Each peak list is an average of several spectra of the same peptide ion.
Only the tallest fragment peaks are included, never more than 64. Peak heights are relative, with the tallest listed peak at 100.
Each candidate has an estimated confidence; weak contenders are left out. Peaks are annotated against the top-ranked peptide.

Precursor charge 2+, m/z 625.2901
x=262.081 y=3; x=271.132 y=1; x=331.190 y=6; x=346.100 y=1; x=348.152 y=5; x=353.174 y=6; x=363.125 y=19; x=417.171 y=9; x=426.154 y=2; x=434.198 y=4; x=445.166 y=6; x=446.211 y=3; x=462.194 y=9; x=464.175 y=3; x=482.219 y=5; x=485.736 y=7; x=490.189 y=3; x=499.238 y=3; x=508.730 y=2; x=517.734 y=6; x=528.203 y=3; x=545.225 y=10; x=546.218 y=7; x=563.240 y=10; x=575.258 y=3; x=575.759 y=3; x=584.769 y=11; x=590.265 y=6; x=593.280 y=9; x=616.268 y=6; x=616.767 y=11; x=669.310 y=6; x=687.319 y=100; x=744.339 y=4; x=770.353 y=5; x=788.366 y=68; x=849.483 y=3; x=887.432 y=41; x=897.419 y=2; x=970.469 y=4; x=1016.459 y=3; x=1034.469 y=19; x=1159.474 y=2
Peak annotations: 331.190 is y3, 446.211 is y4, 590.265 is y6, 687.319 is y7, 788.366 is y8, 887.432 is y9, 1034.469 is y10, 517.734 is y10++, 363.125 is b3, 462.194 is b4, 563.240 is b5, 669.310 is y7-H2O, 770.353 is y8-H2O, 970.469 is y10-CH4SO, 1016.459 is y10-H2O, 485.736 is y10-CH4SO++, 508.730 is y10-H2O++, 346.100 is b3-NH3, 445.166 is b4-NH3, 499.238 is b5-CH4SO, 545.225 is b5-H2O, 546.218 is b5-NH3, 434.198 is a4, 593.280 is precursor-CH4SO++, 616.268 is precursor-H2O++, 616.767 is precursor-NH3++, 262.081 is NM[Oxidation] internal, 348.152 is M[Oxidation]VT internal
Putative peptide: TNM[Oxidation]VTPGSDSPK
Est. probability: 99%
Elemental formula: C50H84N14O21S; Explained intensity: 86%; Bond coverage: 7 of 11

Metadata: Species: Zea mays. The method of fragmentation was CID.